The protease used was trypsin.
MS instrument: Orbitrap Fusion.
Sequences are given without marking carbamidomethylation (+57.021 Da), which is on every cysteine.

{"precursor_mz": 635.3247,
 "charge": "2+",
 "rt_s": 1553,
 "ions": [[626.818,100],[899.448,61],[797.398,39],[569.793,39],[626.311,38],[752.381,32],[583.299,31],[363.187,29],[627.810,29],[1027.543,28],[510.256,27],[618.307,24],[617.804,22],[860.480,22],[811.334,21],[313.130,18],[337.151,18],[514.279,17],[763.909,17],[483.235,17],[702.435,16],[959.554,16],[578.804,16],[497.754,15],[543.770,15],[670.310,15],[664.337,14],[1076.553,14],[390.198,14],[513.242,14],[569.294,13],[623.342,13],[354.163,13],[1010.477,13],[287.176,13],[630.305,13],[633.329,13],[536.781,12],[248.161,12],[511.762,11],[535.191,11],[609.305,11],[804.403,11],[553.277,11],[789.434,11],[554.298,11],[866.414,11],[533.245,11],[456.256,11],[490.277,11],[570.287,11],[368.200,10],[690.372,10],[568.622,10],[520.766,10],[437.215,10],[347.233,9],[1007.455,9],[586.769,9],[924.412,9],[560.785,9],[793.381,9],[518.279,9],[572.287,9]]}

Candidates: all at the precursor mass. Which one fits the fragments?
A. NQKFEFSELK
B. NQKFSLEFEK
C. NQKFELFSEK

Answer: C
Matching b and y ions: 7 for A, 6 for B and 9 for C.

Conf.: 0.99
Peaks accounted for:
ion	m/z
parent-NH3 2+	626.818
y7	899.448
y9-NH3 2+	569.793
parent-H2O 2+	626.311
y6	752.381
y3	363.187
y8	1027.543
y4	510.256
y8 2+	514.279
b8 2+	497.754
y9-H2O 2+	569.294
y5	623.342
b9-H2O 2+	553.277
a4	490.277
b4	518.279